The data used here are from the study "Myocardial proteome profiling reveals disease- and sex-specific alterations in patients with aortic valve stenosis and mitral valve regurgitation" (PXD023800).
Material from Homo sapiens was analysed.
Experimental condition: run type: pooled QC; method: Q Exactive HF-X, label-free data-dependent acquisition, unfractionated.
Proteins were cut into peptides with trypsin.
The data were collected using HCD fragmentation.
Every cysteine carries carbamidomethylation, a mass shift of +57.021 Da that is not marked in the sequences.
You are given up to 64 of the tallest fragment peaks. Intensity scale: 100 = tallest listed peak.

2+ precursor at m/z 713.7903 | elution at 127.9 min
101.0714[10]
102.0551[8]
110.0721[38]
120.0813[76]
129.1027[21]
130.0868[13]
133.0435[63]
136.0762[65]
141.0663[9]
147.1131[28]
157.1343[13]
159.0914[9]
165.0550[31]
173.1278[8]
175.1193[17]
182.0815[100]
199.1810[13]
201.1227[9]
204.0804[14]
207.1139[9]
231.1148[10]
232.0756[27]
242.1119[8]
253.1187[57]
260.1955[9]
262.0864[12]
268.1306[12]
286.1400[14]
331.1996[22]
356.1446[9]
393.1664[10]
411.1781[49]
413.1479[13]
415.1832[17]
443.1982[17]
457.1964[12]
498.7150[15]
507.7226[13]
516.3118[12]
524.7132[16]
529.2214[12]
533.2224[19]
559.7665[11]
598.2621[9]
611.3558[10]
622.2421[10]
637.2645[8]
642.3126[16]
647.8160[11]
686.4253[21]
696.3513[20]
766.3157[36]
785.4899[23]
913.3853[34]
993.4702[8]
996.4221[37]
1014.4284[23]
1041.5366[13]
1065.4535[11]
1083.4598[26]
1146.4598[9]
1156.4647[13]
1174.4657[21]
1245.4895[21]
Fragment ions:
ion	m/z
y1	182.0815
imm(F)	120.0813
imm(Y)	136.0762
imm(C(cam))	133.0435
y2	253.1187
b3	411.1781
imm(H)	110.0721
b8-H2O	996.4221
b6	766.3157
b7	913.3853
internal CA	232.0756
b8	1014.4284
b9	1174.4657
b8-H2O²⁺	498.7150
internal CA-CO	204.0804
b8²⁺	507.7226
y3	413.1479
b7²⁺	457.1964
internal TC	262.0864
b3-H2O	393.1664
internal PEE	356.1446
imm(W)	159.0914
imm(E)	102.0551
Rank 1: SWHPEEFTCAY
Probability: 0.99
Modifications: only the fixed ones
Precursor error: +0.1 ppm
Bond coverage: 6 of 10
Protein's organism: Homo sapiens
Observed mass: 1425.566 Da
Cleavage: one end was not made by the enzyme
Stretches of unproven order: S1-H3, P4-E6